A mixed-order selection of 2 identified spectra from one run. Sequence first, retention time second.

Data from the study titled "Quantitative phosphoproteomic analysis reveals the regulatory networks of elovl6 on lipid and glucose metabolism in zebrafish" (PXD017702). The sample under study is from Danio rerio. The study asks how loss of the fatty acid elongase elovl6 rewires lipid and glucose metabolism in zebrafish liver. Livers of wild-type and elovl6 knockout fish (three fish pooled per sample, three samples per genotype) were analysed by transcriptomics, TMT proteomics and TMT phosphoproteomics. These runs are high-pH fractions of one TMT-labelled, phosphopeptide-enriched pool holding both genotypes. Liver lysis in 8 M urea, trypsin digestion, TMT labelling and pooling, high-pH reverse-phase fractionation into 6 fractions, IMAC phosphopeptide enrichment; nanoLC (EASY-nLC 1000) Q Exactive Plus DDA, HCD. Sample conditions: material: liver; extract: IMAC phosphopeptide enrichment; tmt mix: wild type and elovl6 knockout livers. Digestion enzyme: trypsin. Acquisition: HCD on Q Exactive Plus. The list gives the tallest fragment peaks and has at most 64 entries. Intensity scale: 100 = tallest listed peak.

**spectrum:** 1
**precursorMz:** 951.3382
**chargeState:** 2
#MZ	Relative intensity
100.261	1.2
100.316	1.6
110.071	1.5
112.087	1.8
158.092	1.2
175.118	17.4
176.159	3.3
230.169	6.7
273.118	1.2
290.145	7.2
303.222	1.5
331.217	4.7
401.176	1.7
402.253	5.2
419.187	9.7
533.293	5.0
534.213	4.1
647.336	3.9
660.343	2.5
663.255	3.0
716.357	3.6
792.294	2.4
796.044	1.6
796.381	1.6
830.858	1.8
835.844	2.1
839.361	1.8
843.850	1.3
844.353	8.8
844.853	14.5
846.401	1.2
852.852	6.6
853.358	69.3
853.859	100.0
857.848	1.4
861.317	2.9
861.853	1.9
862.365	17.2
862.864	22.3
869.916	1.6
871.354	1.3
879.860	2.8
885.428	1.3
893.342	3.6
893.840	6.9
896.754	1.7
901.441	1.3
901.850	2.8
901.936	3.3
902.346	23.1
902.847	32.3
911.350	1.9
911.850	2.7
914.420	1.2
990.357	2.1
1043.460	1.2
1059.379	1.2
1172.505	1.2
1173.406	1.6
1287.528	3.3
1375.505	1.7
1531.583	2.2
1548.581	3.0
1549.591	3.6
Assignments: p-98^2 iso1 (902.847), p-98^2 (902.346), y1 (175.118), y3 (419.187), y2 (290.145), intact tag (230.169), b2 (402.253), b3 (533.293), b1 (331.217), y4 (534.213), b4 (647.336), b5-98 (716.357), y5 (663.255), y7-98 (861.317), y6 (792.294), y8-98 (990.357), imm. R-17 (112.087), y3-18 (401.176), a1 (303.222), y2-17 (273.118), y1-17 (158.092)
ID: (+229.16)-TAMNS(+79.97)ES(+79.97)EEDEDR, 0.99
Elution time: 18.2 minutes

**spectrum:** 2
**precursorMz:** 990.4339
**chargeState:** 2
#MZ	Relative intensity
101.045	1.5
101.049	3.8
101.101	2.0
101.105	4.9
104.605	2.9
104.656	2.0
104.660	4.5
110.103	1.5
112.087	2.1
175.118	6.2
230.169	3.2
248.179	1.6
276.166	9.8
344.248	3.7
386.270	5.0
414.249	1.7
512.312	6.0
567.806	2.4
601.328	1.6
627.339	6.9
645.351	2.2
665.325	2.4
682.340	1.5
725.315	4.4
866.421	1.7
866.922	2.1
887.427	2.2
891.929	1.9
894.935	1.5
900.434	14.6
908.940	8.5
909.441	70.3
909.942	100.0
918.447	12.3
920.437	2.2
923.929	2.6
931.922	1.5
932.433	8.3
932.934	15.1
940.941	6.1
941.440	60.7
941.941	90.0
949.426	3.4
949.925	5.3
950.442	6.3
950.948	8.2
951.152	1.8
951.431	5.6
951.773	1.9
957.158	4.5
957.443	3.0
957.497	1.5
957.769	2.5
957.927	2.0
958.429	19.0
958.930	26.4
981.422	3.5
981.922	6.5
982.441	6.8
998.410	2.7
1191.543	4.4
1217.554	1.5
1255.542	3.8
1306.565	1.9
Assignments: p-98^2 iso1 (941.941), p-98^2 (941.440), p-64^2 iso1 (958.930), p-64^2 (958.429), b7-98 (900.434), y8-64 (918.447), y2 (276.166), b4-98 (627.339), y8 (982.441), p-17^2 (981.922), y1 (175.118), b3-98 (512.312), b1 (386.270), b4 (725.315), y11-64 (1191.543), y11 (1255.542), p-18^2 (981.422), intact tag (230.169), b7 (998.410), y5 (665.325), imm. R-17 (112.087), y12-64 (1306.565), y5-64 (601.328), b10-98 (1217.554)
ID: (+229.16)-RGS(+79.97)DASDTSELM(+15.99)ETR, 0.99
Elution time: 17.3 minutes